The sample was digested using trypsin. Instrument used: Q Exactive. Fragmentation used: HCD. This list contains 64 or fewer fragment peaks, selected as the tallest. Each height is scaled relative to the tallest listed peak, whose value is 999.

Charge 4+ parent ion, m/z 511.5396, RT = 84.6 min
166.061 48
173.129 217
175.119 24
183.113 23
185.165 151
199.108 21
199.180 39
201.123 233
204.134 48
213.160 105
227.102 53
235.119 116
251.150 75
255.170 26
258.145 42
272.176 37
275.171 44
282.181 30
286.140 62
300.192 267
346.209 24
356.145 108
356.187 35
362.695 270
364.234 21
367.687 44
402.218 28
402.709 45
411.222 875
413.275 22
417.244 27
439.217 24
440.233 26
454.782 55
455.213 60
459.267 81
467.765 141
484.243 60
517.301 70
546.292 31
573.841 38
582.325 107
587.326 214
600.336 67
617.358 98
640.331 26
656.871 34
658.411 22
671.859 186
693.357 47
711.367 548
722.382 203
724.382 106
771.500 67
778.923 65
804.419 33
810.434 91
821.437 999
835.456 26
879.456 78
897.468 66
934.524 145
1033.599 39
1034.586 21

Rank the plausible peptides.
AGVKPEEVSLVIPHQANVR, probability 0.99

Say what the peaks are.
ion	m/z
SL-CO internal	173.13
y(1)	175.12
SL-H2O internal	183.11
LV-CO internal	185.17
PE-CO internal	199.11
SL internal	201.12
LV internal	213.16
PE internal	227.10
PH internal	235.12
VSL-H2O internal	282.18
VSL internal	300.19
PEE internal	356.15
b(7) 2+	356.19
y(6) 2+	362.70
y(7)-NH3 2+	402.71
y(7) 2+	411.22
SLVI internal	413.28
b(9)-H2O 2+	440.23
PEEV internal	455.21
y(4)	459.27
y(8) 2+	467.77
KPEE internal	484.24
y(9) 2+	517.30
y(10) 2+	573.84
b(6)	582.33
y(5)	587.33
y(11) 2+	617.36
b(7)-H2O	693.36
b(7)	711.37
y(6)	724.38
y(7)-NH3	804.42
b(8)	810.43
y(7)	821.44
y(15)-H2O 2+	835.46
b(9)-H2O	879.46
b(9)	897.47
y(8)	934.52
y(9)	1033.60

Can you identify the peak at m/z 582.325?
m/z 582.325 is identified as b(6), representing the first 6 residues (AGVKPE), charge 1+.